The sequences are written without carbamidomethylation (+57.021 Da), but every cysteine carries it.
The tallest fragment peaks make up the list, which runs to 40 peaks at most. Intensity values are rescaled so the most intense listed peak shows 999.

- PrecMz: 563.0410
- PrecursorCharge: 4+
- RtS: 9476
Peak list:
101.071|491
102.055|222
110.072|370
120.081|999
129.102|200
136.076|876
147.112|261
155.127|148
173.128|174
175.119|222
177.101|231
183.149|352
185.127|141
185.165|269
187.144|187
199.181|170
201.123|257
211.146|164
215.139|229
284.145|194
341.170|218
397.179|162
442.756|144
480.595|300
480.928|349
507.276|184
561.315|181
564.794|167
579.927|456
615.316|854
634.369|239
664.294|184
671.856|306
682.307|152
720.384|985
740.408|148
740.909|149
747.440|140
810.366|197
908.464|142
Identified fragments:
* 175.119 = y1 +R
* 634.369 = y5
* 747.440 = y6 +L
* 442.756 = y7 2+ +H
* 507.276 = y8 2+ +E
* 564.794 = y9 2+ +D
* 615.316 = y10 2+ +T
* 671.856 = y11 2+ +L
* 720.384 = y12 2+ +P
* 480.595 = y12 3+
* 682.307 = b6
* 810.366 = b7 +Q
* 664.294 = b6-H2O
* 397.179 = b7-NH3 2+
* 173.128 = LS-CO internal
* 185.127 = AL internal
* 187.144 = TL-CO internal
* 201.123 = LS internal
* 215.139 = TL internal
* 101.071 = Imm-Q
* 102.055 = Imm-E
* 110.072 = Imm-H
* 120.081 = Imm-F
* 480.928 = y12 3+ M+1
Match: N[Deamidated]QHTLSQPLTDEHLQALFR, probability 55%; or NQ[Deamidated]HTLSQPLTDEHLQALFR, probability 35%; or NQHTLSQ[Deamidated]PLTDEHLQALFR, probability 5%
The peaks do not settle the modification site.
Protein: EPM2A-interacting protein 1 (EPM2AIP1, Q7L775)
Species: Homo sapiens
Measured neutral mass: 2248.135 Da

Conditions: Sample source (organism): Homo sapiens. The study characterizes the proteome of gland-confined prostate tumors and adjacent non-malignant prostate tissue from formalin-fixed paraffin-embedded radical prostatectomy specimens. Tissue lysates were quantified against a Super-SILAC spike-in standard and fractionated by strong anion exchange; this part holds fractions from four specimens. Experimental condition: material: prostate tissue (FFPE); method: Super-SILAC spike-in, Q Exactive; extract: whole cell protein extract, FASP, SAX fractionated. Proteolytic enzyme: trypsin. Method used for fragmentation: HCD.